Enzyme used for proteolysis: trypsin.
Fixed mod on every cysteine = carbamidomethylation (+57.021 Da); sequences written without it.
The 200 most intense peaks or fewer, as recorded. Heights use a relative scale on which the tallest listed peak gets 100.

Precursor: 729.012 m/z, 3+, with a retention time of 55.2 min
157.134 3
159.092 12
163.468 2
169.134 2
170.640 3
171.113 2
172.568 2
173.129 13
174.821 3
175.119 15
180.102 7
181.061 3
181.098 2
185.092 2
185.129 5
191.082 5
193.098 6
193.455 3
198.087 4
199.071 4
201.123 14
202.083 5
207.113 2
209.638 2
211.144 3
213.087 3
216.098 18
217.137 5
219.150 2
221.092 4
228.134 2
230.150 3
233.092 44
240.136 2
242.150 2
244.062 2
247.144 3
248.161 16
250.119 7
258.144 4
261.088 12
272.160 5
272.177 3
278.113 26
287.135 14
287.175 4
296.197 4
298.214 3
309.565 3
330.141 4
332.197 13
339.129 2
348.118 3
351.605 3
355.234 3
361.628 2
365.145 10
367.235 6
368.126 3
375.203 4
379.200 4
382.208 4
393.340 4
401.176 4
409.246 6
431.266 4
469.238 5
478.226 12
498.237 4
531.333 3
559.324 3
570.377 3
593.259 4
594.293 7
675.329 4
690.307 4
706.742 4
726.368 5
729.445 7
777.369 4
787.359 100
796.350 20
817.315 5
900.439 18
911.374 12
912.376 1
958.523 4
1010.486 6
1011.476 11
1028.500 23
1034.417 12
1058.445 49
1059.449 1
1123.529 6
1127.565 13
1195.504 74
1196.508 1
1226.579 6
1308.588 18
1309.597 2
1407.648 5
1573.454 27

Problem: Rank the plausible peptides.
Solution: YNSQALSLIHFDSDNTMTK
Assignment confidence: very high, 99%

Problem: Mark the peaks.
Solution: AL-CO internal (157.13); LS-CO internal (173.13); y3-H2O++ (181.10); AL internal (185.13); SQ-H2O internal (198.09); LS internal (201.12); NS internal (202.08); SQ internal (216.10); y2-H2O (230.15); y2 (248.16); a2 (250.12); b2-NH3 (261.09); ALS internal (272.16); b2 (278.11); SQA internal (287.14); NSQ internal (330.14); b3-NH3 (348.12); b3 (365.15); y3 (379.20); NSQA internal (401.18); y5 (594.29); y7 (796.35); y8 (911.37); y8 iso1 (912.38); y18++ (1011.48); y9 (1058.45); y9 iso1 (1059.45); y10 (1195.50); y10 iso1 (1196.51); y11 (1308.59); y11 iso1 (1309.60)

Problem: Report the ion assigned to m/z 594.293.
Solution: The peak at m/z 594.293 is the ion y5, which here means the last 5 residues (NTMTK), charge 1+.

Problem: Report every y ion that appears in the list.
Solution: y2, y3, y5, y7, y8, y9, y10, y11 and y18.